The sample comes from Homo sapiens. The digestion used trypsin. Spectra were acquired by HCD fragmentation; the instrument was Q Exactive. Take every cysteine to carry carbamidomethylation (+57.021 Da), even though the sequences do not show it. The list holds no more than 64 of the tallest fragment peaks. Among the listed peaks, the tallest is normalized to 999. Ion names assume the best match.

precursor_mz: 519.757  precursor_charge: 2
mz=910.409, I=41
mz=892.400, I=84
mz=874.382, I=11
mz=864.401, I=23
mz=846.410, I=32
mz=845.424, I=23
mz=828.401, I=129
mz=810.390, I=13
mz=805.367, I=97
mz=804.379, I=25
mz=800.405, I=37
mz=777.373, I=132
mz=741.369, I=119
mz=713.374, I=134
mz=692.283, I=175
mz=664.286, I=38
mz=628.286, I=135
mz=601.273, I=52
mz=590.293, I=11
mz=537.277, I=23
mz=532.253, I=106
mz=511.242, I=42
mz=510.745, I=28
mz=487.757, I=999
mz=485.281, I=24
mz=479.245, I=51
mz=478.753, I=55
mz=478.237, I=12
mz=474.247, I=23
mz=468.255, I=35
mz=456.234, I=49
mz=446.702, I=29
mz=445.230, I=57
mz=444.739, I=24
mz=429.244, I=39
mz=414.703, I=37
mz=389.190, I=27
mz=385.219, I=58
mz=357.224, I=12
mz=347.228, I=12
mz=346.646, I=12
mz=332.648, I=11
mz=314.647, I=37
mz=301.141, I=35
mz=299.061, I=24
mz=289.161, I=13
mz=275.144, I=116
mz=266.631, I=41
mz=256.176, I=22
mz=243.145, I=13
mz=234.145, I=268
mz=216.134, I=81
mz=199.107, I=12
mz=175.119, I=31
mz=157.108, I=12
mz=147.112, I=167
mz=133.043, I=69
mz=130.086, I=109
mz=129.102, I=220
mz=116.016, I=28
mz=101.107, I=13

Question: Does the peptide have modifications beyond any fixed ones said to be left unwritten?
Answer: Modified: yes (oxidation on M4).

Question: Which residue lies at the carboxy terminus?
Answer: Lysine, i.e. K.

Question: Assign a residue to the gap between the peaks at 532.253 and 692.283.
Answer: Observed 160.030, residue mass 160.031, matched to cysteine (C) with carbamidomethylation.

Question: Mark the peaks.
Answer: {"y1 +K": 147.112, "y2 +S": 234.145, "y3 +I": 347.228, "b2 +RV": 256.176, "b3 +E": 385.219, "b4 +M(ox)": 532.253, "b4^2+": 266.631, "b5 +C": 692.283, "b5^2+": 346.646, "b6 +I": 805.367, "b7 +S": 892.400, "b7^2+": 446.702, "y1-H2O": 129.102, "y1-NH3": 130.086, "y2-H2O": 216.134, "y5-CH4SO": 590.293, "y7-H2O": 864.401, "b4-CH4SO": 468.255, "b5-CH4SO": 628.286, "b6-CH4SO": 741.369, "b7-CH4SO": 828.401, "b7-H2O": 874.382, "a3": 357.224, "a5": 664.286, "a6": 777.373, "parent-CH4SO^2+": 487.757, "parent-NH3^2+": 511.242, "immonium K": 101.107, "immonium C(cam)": 133.043}

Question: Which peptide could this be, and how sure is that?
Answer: RVEM(ox)CISK, 99%

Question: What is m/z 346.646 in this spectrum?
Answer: The peak at m/z 346.646 is assigned to b5^2+, which represents the first 5 residues (RVEMC), charge 2+.

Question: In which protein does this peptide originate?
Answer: Obscurin (OBSCN, Q5VST9), residues 5097 to 5104.

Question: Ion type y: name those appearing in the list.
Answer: y1, y2 and y3.

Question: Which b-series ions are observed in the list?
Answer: b2, b3, b4, b5, b6 and b7.